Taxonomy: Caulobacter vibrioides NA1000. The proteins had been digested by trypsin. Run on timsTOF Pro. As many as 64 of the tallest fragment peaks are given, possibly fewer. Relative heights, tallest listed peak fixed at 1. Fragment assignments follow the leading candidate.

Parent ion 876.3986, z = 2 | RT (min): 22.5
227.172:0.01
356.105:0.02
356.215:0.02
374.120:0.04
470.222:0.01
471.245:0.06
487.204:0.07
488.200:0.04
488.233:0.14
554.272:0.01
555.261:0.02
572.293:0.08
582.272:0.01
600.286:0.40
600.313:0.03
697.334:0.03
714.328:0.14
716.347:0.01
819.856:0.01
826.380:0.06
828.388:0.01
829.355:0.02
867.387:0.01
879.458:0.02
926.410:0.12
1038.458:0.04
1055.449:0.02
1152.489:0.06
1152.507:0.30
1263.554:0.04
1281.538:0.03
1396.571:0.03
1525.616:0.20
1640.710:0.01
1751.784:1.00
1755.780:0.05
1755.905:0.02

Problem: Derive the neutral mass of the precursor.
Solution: Result 1750.783 Da; calc: (m/z − 1.00728) × 2.

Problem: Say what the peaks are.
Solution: y4 488.23, y6 714.33, y7 829.36, y8 926.41, y9 1055.45, y10 1152.51, y11 1281.54, y12 1396.57, y13 1525.62, y14++ 819.86, b2 227.17, b3 356.22, b4 471.25, b5 600.29, b6 697.33, b7 826.38, b9 1038.46, y4-H2O 470.22, y11-H2O 1263.55, b5-H2O 582.27, a5 572.29, precursor-H2O++ 867.39, precursor 1751.78, internal-EDE-H2O 356.11, internal-EDE 374.12, internal-IEDE 487.20

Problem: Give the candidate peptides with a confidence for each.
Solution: IIEDEPEPDPEPEDK (0.99)

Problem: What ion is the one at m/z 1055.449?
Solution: Peak m/z 1055.449 -> y9: the last 9 residues (EPDPEPEDK), charge 1+.

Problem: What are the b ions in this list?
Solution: b2, b3, b4, b5, b6, b7 and b9.

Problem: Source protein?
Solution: Adapter for ClpXP proteolysis of tmRNA-tagged proteins SspB (sspB, A0A0H3C8F2), residues 126 to 140.